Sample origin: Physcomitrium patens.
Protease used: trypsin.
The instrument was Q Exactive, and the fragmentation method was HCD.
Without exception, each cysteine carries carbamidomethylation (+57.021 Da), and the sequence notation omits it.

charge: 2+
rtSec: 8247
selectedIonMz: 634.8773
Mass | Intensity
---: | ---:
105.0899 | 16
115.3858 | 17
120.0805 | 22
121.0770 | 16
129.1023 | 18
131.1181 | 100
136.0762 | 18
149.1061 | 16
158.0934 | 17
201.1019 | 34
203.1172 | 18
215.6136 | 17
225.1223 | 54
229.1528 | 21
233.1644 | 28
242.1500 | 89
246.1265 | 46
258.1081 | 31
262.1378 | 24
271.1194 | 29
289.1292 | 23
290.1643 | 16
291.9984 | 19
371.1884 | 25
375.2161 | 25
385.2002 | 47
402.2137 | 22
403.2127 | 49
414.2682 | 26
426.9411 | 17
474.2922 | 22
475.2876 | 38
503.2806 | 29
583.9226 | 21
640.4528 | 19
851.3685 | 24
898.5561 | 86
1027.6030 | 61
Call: LQEPTLIIVDK
Estimated probability: 90%
Elemental formula: C58H101N13O18; Theoretical neutral mass: 1267.7388 Da; Protein: Uncharacterized protein (LOC112295357, A0A2K1IZW7); Order taken from the database: L1-Q2, P4-I7, I8-V9, D10-K11
Identified fragments:
m/z 262.1378: y(2)
m/z 474.2922: y(4)
m/z 898.5561: y(8)
m/z 1027.6030: y(9)
m/z 242.1500: b(2)
m/z 371.1884: b(3)
m/z 129.1023: y(1)-H2O
m/z 225.1223: b(2)-NH3